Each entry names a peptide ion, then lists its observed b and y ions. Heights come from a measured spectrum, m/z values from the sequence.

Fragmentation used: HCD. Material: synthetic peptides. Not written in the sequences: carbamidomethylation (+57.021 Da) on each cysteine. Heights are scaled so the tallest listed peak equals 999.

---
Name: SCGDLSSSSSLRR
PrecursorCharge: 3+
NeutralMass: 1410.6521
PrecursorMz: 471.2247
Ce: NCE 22
MZ: [582.80, 248.07, 496.78, 554.29, 440.24, 662.82, 396.72, 420.12, 305.09, 175.12, 533.20]
I: [999, 143, 75, 61, 53, 50, 13, 13, 7, 5, 4]
ion: ["y11^2", "b2", "y9^2", "y10^2", "y8^2", "y12^2", "y7^2", "b4", "b3", "y1", "b5"]

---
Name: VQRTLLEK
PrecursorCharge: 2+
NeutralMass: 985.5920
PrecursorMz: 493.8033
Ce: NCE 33
MZ: [711.45, 840.49, 598.37, 147.11, 276.16, 485.28, 887.53, 384.24, 759.47, 444.27, 389.24, 299.69, 228.13, 603.37, 356.23, 502.32, 420.75, 380.24]
I: [999, 853, 817, 800, 315, 268, 158, 148, 139, 123, 113, 83, 80, 52, 37, 31, 14, 12]
ion: ["b6", "b7", "b5", "y1", "y2", "b4", "y7", "b3", "y6", "y7^2", "y3", "b5^2", "b2", "y5", "b6^2", "y4", "b7^2", "y6^2"]

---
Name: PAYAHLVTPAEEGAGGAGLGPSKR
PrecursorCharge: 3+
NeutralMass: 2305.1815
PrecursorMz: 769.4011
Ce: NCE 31
MZ: [899.51, 853.46, 544.32, 714.43, 727.37, 668.83, 752.41, 653.34, 1027.56, 514.29, 575.80, 450.26, 777.90, 842.48, 952.50, 540.26, 827.43, 169.10, 332.16, 883.97, 970.54, 785.46, 640.32, 1156.61, 487.30, 485.78, 1150.59, 511.28, 578.81, 761.37, 1021.55, 175.12, 357.72, 403.20, 421.75, 657.40, 393.24, 704.35, 732.86, 1453.74, 1279.63, 643.33, 988.02, 427.23, 796.89, 1285.65, 1407.69, 1336.65, 329.21, 825.40, 475.76, 910.45, 327.17, 1069.55, 303.21, 1356.69, 881.94, 1554.79, 272.66, 376.71]
I: [999, 717, 715, 648, 620, 508, 502, 491, 491, 415, 404, 380, 364, 362, 352, 340, 310, 308, 278, 264, 255, 251, 228, 219, 212, 206, 200, 193, 191, 175, 174, 174, 173, 171, 163, 146, 139, 134, 134, 123, 116, 102, 101, 91, 87, 84, 80, 75, 75, 75, 70, 62, 57, 44, 39, 38, 38, 35, 34, 23]
ion: ["y10", "b8", "y5", "y7", "y16^2", "b13^2", "b7", "b6", "y12", "y12^2", "b11^2", "y10^2", "y17^2", "y9", "y20^2", "b5", "y18^2", "b2", "b3", "y19^2", "y11", "y8", "b12^2", "y13", "y4", "y11^2", "b11", "b10^2", "y13^2", "b16^2", "b10", "y1", "y7^2", "b4", "y9^2", "y6", "y8^2", "b14^2", "b15^2", "y16", "b12", "y14^2", "y21^2", "b8^2", "b17^2", "y14", "b14", "b13", "y6^2", "b18^2", "b9^2", "b20^2", "b6^2", "y22^2", "y2", "y15", "b19^2", "y17", "y5^2", "b7^2"]

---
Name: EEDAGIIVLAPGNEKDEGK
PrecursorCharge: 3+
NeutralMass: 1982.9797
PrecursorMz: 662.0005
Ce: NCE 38
MZ: [973.46, 487.23, 876.41, 1044.50, 576.30, 522.75, 1157.58, 204.13, 615.26, 448.20, 333.18, 819.38, 705.34, 259.09, 1256.65, 728.35, 502.18, 374.12, 147.11, 1369.73, 438.71, 579.29, 685.37]
I: [999, 563, 237, 229, 153, 141, 134, 126, 116, 95, 92, 81, 73, 72, 62, 60, 51, 46, 36, 13, 12, 12, 10]
ion: ["y9", "y9^2", "y8", "y10", "y5", "y10^2", "y11", "y2", "b6", "y4", "y3", "y7", "y6", "b2", "y12", "b7", "b5", "b3", "y1", "y13", "y8^2", "y11^2", "y13^2"]

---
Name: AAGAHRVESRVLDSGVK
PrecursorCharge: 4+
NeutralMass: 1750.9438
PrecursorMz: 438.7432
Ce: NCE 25
MZ: [537.30, 560.98, 143.08, 480.78, 390.23, 494.61, 753.89, 518.29, 147.11, 502.93, 200.10, 448.92, 454.91, 564.30, 741.41, 594.83, 545.30, 776.93, 282.65, 246.18, 271.14, 483.92, 681.87, 396.71, 535.95, 717.41, 408.20, 505.26, 618.35, 303.20, 725.38, 332.19, 437.26, 345.85]
I: [999, 427, 77, 59, 50, 48, 44, 40, 29, 10, 10, 9, 8, 7, 6, 5, 5, 3, 2, 2, 2, 2, 2, 2, 2, 1, 1, 1, 1, 1, 1, 1, 1, 1]
ion: ["y15^3", "y16^3", "b2", "y9^2", "y4", "y13^3", "b15^2", "y14^3", "y1", "b15^3", "b3", "y12^3", "b13^3", "b6", "y13^2", "y11^2", "y10^2", "y14^2", "b6^2", "y2", "b4", "b14^3", "b13^2", "b8^2", "b16^3", "y7", "b5", "y5", "y6", "y3", "b14^2", "b7^2", "y8^2", "b10^3"]

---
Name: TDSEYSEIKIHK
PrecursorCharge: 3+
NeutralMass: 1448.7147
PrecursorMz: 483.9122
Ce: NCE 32
MZ: [217.08, 617.33, 147.11, 509.29, 674.84, 284.17, 854.51, 1017.57, 525.35, 397.26, 573.81, 638.43, 767.48, 427.76, 304.11]
I: [999, 849, 720, 709, 376, 362, 355, 253, 231, 163, 163, 132, 116, 113, 71]
ion: ["b2", "y10^2", "y1", "y8^2", "y11^2", "y2", "y7", "y8", "y4", "y3", "y9^2", "y5", "y6", "y7^2", "b3"]

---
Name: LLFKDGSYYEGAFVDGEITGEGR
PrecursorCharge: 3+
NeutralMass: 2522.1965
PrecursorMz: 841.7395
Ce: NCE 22
MZ: [933.43, 1032.50, 818.40, 672.83, 418.20, 519.25, 746.36, 632.34, 795.90, 1344.65, 853.41, 1179.56, 1087.55, 590.29, 1216.59, 374.24, 637.31, 232.14, 1491.72, 946.44, 924.48, 1002.98, 1273.61, 654.31]
I: [999, 579, 500, 438, 316, 307, 307, 263, 257, 249, 222, 211, 202, 166, 164, 150, 143, 140, 131, 126, 123, 102, 81, 76]
ion: ["y9", "y10", "y8", "b12^2", "y4", "y5", "b13^2", "y6", "b14^2", "b12", "b15^2", "y11", "b9", "y11^2", "b10", "b3", "b11^2", "y2", "b13", "b17^2", "b8", "b18^2", "b11", "y13^2"]

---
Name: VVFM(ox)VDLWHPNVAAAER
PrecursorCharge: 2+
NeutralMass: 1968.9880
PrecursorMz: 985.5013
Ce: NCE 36
MZ: [827.44, 964.50, 175.12, 199.14, 346.21, 1150.58, 517.27, 493.25, 1378.69, 707.34, 730.38, 482.75, 616.34, 1263.66, 1477.75, 375.20]
I: [999, 389, 341, 321, 204, 131, 122, 102, 67, 60, 59, 58, 57, 55, 39, 37]
ion: ["y8", "y9", "y1", "b2", "b3", "y10", "y5", "b4", "y12", "b6", "y7", "y9^2", "y6", "y11", "y13", "y3"]

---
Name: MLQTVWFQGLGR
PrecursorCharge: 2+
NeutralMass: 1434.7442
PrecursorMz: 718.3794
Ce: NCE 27
MZ: [863.45, 1063.57, 677.37, 962.52, 1191.63, 373.19, 402.25, 530.30, 245.13, 474.24, 232.14, 573.31, 596.32, 432.23, 759.39, 345.22, 1304.71, 175.12, 906.45, 652.86]
I: [999, 373, 280, 231, 155, 123, 114, 108, 99, 77, 69, 57, 47, 34, 26, 19, 19, 18, 10, 8]
ion: ["y7", "y9", "y6", "y8", "y10", "b3", "y4", "y5", "b2", "b4", "y2", "b5", "y10^2", "y7^2", "b6", "y3", "y11", "y1", "b7", "y11^2"]

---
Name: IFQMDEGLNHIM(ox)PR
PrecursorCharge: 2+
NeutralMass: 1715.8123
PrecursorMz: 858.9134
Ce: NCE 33
MZ: [389.22, 272.17, 419.21, 1197.57, 1328.61, 953.50, 261.16, 802.37, 783.39, 669.35, 1082.54, 532.29, 664.81, 728.84, 1185.54, 1456.67, 175.12, 541.77, 599.29, 896.48, 477.25, 635.29, 821.35, 1298.62, 1445.66, 520.26, 934.43, 764.33, 1048.48, 1603.74]
I: [999, 988, 785, 701, 688, 684, 675, 548, 543, 541, 496, 421, 384, 356, 279, 236, 228, 178, 174, 141, 139, 137, 120, 109, 83, 70, 51, 48, 43, 33]
ion: ["b3", "y2", "y3", "y10", "y11", "y8", "b2", "y13^2", "y6", "y5", "y9", "y4", "y11^2", "y12^2", "b10", "y12", "y1", "y9^2", "y10^2", "y7", "y8^2", "b5", "b7", "b11", "b12", "b4", "b8", "b6", "b9", "y13"]

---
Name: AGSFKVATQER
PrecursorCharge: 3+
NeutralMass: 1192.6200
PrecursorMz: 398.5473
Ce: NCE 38
MZ: [703.37, 604.30, 175.12, 533.27, 129.07, 432.22, 831.47, 304.16, 216.10, 590.33, 661.37, 978.54, 491.26, 267.14]
I: [999, 958, 501, 352, 258, 249, 249, 159, 47, 43, 21, 18, 11, 6]
ion: ["y6", "y5", "y1", "y4", "b2", "y3", "y7", "y2", "b3", "b6", "b7", "y8", "b5", "y4^2"]